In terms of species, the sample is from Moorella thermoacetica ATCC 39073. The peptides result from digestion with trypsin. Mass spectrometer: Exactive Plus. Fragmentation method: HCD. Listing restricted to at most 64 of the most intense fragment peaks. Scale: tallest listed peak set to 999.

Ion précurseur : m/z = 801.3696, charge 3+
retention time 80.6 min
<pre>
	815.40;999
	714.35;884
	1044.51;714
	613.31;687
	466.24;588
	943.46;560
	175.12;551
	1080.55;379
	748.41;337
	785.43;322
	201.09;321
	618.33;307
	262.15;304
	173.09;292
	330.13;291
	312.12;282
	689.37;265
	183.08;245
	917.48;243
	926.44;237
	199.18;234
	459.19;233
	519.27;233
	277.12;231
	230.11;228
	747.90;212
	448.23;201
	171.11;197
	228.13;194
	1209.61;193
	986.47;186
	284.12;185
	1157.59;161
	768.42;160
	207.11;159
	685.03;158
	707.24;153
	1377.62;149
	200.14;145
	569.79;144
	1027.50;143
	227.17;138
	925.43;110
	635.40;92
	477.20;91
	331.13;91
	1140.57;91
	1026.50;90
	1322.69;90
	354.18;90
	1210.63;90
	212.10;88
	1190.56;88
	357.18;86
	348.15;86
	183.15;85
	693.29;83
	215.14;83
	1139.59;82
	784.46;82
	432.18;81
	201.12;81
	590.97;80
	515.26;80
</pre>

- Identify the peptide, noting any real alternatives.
  EAEFFSFGTNDLTQTTFGFSR
Assignment confidence: confident

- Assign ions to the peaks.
  173.09: a2
175.12: y1
183.08: b2-H2O
201.09: b2
212.10: internal TQ-H2O
215.14: internal LT
230.11: internal TQ
262.15: y2
277.12: internal EF
312.12: b3-H2O
330.13: b3
331.13: internal TND
348.15: internal AEF
448.23: y4-H2O
459.19: b4-H2O
466.24: y4
477.20: b4
613.31: y5
693.29: b6-H2O
714.35: y6
815.40: y7
926.44: y8-NH3
943.46: y8
1026.50: y9-H2O
1044.51: y9
1139.59: y10-H2O
1140.57: y10-NH3
1157.59: y10
Probable co-eluting peptide: VAEEARPGVTAGALYDLAVAMAAR (3+, m/z 801.42): b2 171.11, y5 519.27, y7 689.37, y9 917.48, y10 1080.55, b13 1209.61